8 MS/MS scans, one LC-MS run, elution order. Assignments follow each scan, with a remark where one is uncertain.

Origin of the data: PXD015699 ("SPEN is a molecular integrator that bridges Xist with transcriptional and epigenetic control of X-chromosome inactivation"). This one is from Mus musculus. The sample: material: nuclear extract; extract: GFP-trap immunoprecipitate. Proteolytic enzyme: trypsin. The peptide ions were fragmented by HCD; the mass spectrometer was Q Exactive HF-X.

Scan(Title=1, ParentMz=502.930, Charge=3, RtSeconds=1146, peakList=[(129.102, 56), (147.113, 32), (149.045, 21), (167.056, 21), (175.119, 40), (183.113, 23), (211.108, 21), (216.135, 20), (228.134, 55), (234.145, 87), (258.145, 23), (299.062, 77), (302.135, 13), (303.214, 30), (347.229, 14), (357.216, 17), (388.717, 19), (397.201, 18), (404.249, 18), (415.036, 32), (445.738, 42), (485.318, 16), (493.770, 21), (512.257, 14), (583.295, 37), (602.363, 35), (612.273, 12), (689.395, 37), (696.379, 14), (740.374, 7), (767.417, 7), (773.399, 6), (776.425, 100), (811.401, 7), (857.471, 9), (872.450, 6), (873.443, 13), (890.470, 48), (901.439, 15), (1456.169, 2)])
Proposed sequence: AGRPDDKAIAAEHR (fairly high)
Formula: C62H103N23O21; Matched intensity: 14%; Precursor neutral mass: 1505.768 Da; Order not shown by the fragments: A1-D6, A11-H13
Interpreted peaks: y1 = 175.119, b8-H2O++ = 397.201, y4 = 512.257, y5 = 583.295, b6 = 612.273, y6 = 696.379, b7 = 740.374, y7 = 767.417, b8 = 811.401

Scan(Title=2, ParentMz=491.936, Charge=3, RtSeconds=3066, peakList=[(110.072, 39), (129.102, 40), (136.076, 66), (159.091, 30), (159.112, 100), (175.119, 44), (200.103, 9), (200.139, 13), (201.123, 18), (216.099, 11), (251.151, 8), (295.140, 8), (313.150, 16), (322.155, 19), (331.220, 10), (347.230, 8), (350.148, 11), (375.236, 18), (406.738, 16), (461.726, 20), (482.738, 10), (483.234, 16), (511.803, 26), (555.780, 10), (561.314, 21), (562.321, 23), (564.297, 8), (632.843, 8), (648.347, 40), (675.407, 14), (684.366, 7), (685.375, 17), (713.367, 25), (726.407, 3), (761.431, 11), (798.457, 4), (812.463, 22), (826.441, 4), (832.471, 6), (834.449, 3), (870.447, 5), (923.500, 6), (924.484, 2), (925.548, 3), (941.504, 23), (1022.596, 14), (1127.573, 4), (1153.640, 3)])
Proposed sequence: NNRLGSALSWSIR (high)
Formula: C63H104N22O19; Matched intensity: 26%; Precursor neutral mass: 1472.786 Da; Order not shown by the fragments: N1-S6, S11-I12
Interpreted peaks: imm W = 159.091, y1 = 175.119, internal GSA = 216.099, y3 = 375.236, y4 = 561.314, y5 = 648.347, a7 = 685.375, b7 = 713.367, y6 = 761.431, y7 = 832.471
Probable second peptide in the scan: LSPSQVAQMPLHLHLHR (4+), giving b2 = 201.123, y4 = 562.321, y5 = 675.407, y6 = 812.463, y7 = 925.548, y8 = 1022.596, y9 = 1153.640

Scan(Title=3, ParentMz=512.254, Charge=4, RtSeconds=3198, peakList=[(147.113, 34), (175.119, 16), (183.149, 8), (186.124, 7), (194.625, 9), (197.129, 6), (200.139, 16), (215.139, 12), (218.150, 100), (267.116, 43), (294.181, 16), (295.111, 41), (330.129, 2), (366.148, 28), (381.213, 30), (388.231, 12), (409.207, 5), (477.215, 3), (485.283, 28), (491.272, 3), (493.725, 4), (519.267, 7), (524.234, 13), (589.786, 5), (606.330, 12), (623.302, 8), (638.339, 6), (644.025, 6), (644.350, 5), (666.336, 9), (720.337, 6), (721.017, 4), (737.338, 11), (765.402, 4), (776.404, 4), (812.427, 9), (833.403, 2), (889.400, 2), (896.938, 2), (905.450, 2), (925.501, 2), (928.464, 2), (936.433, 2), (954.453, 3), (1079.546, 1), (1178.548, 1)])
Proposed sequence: EIGKHINMDGTINVDDFK (fairly high)
Formula: C88H140N24O30S; Matched intensity: 19%; Precursor neutral mass: 2044.987 Da; Order not shown by the fragments: E1-I12
Interpreted peaks: y1 = 147.113, a2 = 215.139, y2 = 294.181, y3 = 409.207, y4 = 524.234, b11-H2O++ = 589.786, y5 = 623.302, y6 = 737.338, y7-NH3 = 833.403

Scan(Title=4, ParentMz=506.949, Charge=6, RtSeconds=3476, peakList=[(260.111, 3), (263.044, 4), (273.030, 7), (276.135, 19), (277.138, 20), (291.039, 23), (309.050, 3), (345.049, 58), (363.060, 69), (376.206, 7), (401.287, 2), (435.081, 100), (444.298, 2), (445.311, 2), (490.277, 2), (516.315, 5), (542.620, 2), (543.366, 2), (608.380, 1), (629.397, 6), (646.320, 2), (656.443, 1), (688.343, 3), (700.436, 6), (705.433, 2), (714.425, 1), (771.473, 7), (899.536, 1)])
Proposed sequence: VIHLSNLPHSGYSDSAVLKLAEPYGKIK (low)
Precursor neutral mass: 3035.650 Da
Interpreted peaks: y4 = 445.311, y5 = 608.380, y6 = 705.433

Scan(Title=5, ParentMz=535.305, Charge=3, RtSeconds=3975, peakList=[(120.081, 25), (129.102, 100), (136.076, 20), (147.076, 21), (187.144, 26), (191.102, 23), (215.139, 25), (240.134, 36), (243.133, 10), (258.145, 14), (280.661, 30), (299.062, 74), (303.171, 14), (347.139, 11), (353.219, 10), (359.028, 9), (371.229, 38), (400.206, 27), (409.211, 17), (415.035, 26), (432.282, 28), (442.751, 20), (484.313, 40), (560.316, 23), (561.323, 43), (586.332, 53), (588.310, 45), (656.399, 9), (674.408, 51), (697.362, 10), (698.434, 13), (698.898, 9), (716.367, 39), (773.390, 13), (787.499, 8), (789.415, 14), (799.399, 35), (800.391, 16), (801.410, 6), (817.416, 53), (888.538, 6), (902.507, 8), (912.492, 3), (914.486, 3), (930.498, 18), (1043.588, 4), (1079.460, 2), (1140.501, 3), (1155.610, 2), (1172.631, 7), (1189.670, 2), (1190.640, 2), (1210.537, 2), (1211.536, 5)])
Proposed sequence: SSSRGIQTLLEKLTA (high)
Formula: C68H122N20O24; Matched intensity: 62%; Precursor neutral mass: 1602.893 Da; Order not shown by the fragments: S1-I6, K12-L13, T14-A15
Interpreted peaks: a2 = 147.076, internal TL-CO = 187.144, y2 = 191.102, internal TL = 215.139, internal EK-H2O = 240.134, internal LE = 243.133, internal EK = 258.145, internal LEK-H2O = 353.219, internal LEK = 371.229, b8-H2O++ = 400.206, b8++ = 409.211, y4 = 432.282, internal LLEK = 484.313, a6 = 560.316, y5 = 561.323, b6 = 588.310, y6-H2O = 656.399, y6 = 674.408, b13-NH3++ = 698.898, b7 = 716.367, y7 = 787.499, a8 = 789.415, b8-H2O = 799.399, b8-NH3 = 800.391, b8 = 817.416, y8 = 888.538, a9 = 902.507, b9-H2O = 912.492, b9 = 930.498, b10 = 1043.588, b11-NH3 = 1155.610, b11 = 1172.631

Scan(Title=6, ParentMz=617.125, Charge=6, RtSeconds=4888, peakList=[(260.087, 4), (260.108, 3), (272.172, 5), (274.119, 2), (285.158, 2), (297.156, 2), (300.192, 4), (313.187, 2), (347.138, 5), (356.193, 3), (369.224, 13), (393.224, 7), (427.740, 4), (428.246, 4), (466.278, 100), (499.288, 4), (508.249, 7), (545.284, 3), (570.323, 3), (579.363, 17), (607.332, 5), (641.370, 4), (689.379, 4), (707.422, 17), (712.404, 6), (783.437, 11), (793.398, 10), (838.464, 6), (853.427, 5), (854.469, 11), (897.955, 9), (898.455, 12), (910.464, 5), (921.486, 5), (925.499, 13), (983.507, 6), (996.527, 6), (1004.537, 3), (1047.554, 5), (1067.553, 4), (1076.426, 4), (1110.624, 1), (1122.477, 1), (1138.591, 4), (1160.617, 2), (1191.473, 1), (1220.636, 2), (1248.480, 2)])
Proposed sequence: FSGDLDDQTCREDLHFLFSNHGEIKWVDFAR (fairly high)
Formula: C165H237N45O51S; Matched intensity: 14%; Precursor neutral mass: 3696.706 Da; Order not shown by the fragments: F1-H15, F16-L17, F18-H21, G22-I24, F29-R31
Interpreted peaks: b3-H2O = 274.119, y3 = 393.224, y4 = 508.249, y5 = 607.332, y6 = 793.398, y14++ = 853.427, y7 = 921.486, y16++ = 983.507, y10 = 1220.636
Probable second peptide in the scan: SVLQAAAAAAASMQLPPPR (3+), giving y2 = 272.172, b3 = 300.192, y3 = 369.224, y4 = 466.278, b5 = 499.288, b6 = 570.323, y5 = 579.363, y6 = 707.422, b9 = 783.437, y7 = 838.464, b10 = 854.469, y9 = 996.527

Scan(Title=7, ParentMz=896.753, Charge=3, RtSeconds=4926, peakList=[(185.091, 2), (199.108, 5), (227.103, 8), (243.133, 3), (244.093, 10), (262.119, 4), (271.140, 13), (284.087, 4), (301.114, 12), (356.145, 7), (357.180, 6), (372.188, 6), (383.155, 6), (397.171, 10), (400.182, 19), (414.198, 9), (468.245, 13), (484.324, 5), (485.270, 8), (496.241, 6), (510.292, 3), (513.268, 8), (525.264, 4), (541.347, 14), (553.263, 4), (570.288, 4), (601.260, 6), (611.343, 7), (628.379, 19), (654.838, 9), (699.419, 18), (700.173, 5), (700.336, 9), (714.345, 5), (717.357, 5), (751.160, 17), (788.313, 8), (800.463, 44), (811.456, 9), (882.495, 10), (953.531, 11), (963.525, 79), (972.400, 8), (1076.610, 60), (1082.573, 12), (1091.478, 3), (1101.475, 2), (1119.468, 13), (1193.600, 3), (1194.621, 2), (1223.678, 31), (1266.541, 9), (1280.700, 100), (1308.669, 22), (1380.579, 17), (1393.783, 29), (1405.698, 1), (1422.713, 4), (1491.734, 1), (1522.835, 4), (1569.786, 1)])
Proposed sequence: DEREGNSPSFFNPEEAATVTSYLK (fairly high)
Formula: C117H174N30O43; Matched intensity: 19%; Precursor neutral mass: 2687.237 Da; Order not shown by the fragments: D1-S7, P8-S9, P13-E14, T18-V19, S21-K24
Interpreted peaks: y4 = 510.292, y5 = 611.343, y12++ = 654.838, b7 = 788.313, y7 = 811.456, y8 = 882.495, y9 = 953.531, b9 = 972.400, y10 = 1082.573, a10 = 1091.478, b10 = 1119.468, y11-H2O = 1193.600, b11 = 1266.541, y12 = 1308.669, b12 = 1380.579, y13 = 1422.713, y14 = 1569.786
Probable second peptide in the scan: VGNELGFLYTASGPLVR (2+), giving b3 = 271.140, b4 = 400.182, y4 = 484.324, b5 = 513.268, y5 = 541.347, b6 = 570.288, y6 = 628.379, y7 = 699.419, b7 = 717.357, y8 = 800.463, y9 = 963.525, y10 = 1076.610, y11 = 1223.678, y12 = 1280.700, y13 = 1393.783, y14 = 1522.835

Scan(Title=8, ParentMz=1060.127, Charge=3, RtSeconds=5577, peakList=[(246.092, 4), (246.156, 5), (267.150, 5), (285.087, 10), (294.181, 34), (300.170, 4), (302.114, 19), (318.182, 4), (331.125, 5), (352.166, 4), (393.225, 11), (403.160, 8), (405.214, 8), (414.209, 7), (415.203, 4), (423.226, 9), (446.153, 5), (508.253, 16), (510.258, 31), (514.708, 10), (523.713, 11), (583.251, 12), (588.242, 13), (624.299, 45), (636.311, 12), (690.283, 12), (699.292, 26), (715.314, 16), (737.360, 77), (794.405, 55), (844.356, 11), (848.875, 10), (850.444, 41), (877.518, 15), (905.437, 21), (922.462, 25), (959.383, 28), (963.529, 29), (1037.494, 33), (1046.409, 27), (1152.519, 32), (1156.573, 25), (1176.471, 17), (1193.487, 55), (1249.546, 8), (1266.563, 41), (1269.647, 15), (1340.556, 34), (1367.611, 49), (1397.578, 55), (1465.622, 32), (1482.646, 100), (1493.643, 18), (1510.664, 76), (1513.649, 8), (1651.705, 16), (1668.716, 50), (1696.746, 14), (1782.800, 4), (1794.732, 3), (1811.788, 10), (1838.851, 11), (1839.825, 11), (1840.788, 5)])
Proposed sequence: QERWDEDSFFGLWDTNDDQGLNSEFK (high)
Formula: C140H192N36O50; Matched intensity: 75%; Precursor neutral mass: 3177.359 Da; Order not shown by the fragments: Q1-R3, W4-D5, G20-L21, F25-K26
Interpreted peaks: y2 = 294.181, internal LW = 300.170, internal WD = 302.114, internal FGL = 318.182, internal DTN = 331.125, internal FFG = 352.166, internal WDT = 403.160, y3-H2O = 405.214, b3 = 414.209, y3 = 423.226, internal DTND = 446.153, y4 = 510.258, b8-H2O++ = 514.708, b8++ = 523.713, b9-H2O++ = 588.242, y5 = 624.299, b11-H2O++ = 690.283, b11++ = 699.292, b5 = 715.314, y7 = 794.405, b6 = 844.356, b13++ = 848.875, y8-NH3 = 905.437, y8 = 922.462, b7 = 959.383, y9 = 1037.494, b8 = 1046.409, y10 = 1152.519, b9-NH3 = 1176.471, b9 = 1193.487, y11-NH3 = 1249.546, y11 = 1266.563, b10 = 1340.556, y12 = 1367.611, b11 = 1397.578, y13-NH3 = 1465.622, y13 = 1482.646, b12-NH3 = 1493.643, b12 = 1510.664, y14 = 1668.716, b13 = 1696.746, b14-NH3 = 1794.732